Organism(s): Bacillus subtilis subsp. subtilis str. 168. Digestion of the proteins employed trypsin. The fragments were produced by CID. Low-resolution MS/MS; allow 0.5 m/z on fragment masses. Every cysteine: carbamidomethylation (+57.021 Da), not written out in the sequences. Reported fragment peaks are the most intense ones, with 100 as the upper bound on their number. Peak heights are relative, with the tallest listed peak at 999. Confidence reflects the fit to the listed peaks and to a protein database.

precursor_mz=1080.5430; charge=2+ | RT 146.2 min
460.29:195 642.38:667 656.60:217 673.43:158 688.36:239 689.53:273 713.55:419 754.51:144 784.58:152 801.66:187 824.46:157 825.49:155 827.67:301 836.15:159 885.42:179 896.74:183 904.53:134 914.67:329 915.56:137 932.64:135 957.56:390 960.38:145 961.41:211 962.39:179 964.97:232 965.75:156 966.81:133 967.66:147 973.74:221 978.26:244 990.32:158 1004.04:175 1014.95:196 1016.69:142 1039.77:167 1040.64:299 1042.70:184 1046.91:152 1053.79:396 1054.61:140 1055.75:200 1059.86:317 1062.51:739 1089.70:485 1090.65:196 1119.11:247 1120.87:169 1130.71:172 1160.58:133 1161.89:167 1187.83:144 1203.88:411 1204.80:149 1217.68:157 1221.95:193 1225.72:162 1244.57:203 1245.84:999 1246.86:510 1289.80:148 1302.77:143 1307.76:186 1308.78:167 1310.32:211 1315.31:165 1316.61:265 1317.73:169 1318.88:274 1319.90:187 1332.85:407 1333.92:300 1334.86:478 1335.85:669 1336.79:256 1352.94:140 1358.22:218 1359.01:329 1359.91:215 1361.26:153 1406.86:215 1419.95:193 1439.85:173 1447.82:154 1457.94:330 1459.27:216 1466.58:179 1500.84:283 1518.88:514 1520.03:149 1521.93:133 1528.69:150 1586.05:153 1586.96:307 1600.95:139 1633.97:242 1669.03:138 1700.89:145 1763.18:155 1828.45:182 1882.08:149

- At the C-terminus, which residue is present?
  K = lysine.

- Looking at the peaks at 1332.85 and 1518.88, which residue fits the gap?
  Gap: 186.03 | Match: tryptophan (W) | Residue mass: 186.08

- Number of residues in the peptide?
  Residue count: 19.

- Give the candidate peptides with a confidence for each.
  [Gln->pyro-Glu]-QASKEDWETEFLAPVLSVK (0.99)

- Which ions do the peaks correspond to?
  642.38	b6 or y6
713.55	y7
914.67	b16^2
957.56	b8
973.74	y9
1203.88	y11
1204.80	y11 isotope
1316.61	b11-H2O
1317.73	b11-H2O isotope
1332.85	y12
1333.92	y12 isotope
1334.86	b11
1447.82	b12
1500.84	b13-H2O or y13-H2O
1518.88	y13
1520.03	y13 isotope
1633.97	y14
1763.18	y15

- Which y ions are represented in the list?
  y7, y9, y11, y12, y13, y14 and y15.

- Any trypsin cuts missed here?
  Yes: after K4 (1 in all).

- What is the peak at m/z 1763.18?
  The m/z 1763.18 peak is y15, meaning the last 15 residues (EDWETEFLAPVLSVK), charge 1+.

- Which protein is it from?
  Gamma-glutamyl phosphate reductase (proA, P39821), residues 301 to 319.